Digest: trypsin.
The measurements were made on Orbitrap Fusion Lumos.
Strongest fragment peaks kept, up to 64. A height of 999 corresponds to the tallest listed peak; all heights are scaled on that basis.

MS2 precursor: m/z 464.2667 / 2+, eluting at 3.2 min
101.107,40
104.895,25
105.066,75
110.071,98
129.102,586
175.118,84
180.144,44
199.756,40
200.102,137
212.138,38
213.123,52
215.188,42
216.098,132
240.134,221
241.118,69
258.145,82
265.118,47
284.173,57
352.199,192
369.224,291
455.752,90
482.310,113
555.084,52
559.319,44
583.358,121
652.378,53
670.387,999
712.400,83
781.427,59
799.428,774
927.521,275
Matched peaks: 175.118: y1 +R | 369.224: y3 +PP | 482.310: y4 +L | 583.358: y5 +T | 670.387: y6 +S | 799.428: y7 +E | 258.145: b2 +KE | 559.319: b5 +STL | 352.199: y3-NH3 | 652.378: y6-H2O | 781.427: y7-H2O | 240.134: b2-H2O | 241.118: b2-NH3 | 101.107: a1 | 455.752: prec-NH3++ | 927.521: prec
Possible peptides:
1. KESTLPPR 99%
Modifications: none
Precursor error: +0.3 ppm
Intensity explained: 70%
Backbone bonds with an ion: 6 of 7
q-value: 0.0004
Measured neutral mass: 926.519 Da